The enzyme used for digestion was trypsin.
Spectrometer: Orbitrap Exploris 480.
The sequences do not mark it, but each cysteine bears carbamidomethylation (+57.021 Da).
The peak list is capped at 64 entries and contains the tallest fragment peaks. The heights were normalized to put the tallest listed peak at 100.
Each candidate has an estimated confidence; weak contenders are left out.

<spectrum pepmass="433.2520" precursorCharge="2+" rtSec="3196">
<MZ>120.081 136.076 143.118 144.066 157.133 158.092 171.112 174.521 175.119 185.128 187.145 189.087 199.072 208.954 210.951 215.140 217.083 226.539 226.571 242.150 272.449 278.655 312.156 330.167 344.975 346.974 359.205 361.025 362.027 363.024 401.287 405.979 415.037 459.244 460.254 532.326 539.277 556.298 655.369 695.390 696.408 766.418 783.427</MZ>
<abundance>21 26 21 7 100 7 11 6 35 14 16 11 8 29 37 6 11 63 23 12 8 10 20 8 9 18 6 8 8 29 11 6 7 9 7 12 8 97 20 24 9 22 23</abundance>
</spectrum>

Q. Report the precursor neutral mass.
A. In daltons, 864.489, from (m/z − 1.00728) × 2.

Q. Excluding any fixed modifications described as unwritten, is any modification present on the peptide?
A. No.

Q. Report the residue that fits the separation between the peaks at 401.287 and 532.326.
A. The observed gap, 131.039, agrees with the residue mass of methionine (M), 131.040.

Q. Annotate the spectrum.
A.
y1 175.12
y3 401.29
y4 532.33
y5 695.39
b2 171.11
y1-NH3 158.09
a2 143.12
Imm-Y 136.08

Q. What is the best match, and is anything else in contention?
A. VAYMLLR (confidence 0.99)
Probably co-isolated: ALDTIQVPFHR (3+), giving b2 185.13, y3 459.24, y4 556.30, y5 655.37, y6 783.43